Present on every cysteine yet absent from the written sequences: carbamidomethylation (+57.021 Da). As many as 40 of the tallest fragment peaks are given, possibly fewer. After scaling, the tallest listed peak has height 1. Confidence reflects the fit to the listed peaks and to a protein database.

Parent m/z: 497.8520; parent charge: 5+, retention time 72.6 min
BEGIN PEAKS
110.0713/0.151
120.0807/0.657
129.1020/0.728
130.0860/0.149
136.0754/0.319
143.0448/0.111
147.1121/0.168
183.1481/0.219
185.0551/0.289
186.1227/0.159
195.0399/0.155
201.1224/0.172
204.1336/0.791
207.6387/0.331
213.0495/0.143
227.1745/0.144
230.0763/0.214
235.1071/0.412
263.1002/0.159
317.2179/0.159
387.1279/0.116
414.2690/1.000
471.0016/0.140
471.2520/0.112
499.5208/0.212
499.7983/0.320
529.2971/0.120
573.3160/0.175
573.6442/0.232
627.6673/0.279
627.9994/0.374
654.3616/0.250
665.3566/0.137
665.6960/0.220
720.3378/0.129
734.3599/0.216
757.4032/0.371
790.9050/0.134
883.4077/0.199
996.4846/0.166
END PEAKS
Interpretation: DNDFIYHDRVPDLKDLDPIGK, 0.99
Modified residues: none | Theoretical neutral mass: 2484.2285 Da | Share of listed intensity explained: 72% | Cleavages seen: 11 of 20 | Observed mass: 2484.224 Da
Peak assignments:
y4: 414.2690
y2: 204.1336
y1-18: 129.1020
imm F: 120.0807
internal-DF-28: 235.1071
y16^3 isotope: 627.9994
y7: 757.4032
y4^2: 207.6387
y9^2: 499.7983
imm Y: 136.0754
y16^3: 627.6673
y17^3 isotope: 665.6960
b2: 230.0763
y15^3: 573.3160
y1: 147.1121
y3: 317.2179
y2-18: 186.1227
internal-DF: 263.1002
imm H: 110.0713
y1-17: 130.0860
b2-17: 213.0495
y17^3: 665.3566
y5: 529.2971

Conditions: Sampled organism(s): Homo sapiens. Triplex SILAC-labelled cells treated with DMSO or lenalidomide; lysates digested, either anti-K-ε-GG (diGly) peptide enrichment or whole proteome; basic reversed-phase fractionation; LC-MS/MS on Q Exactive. Experimental condition: extract: whole proteome; method: triplex SILAC (light/medium/heavy), basic reversed-phase fractionation, Q Exactive; silac mix: light lenalidomide 1 uM, medium lenalidomide 10 uM, heavy DMSO; fraction: 06. The proteins were cleaved with trypsin. Fragmentation was done with HCD.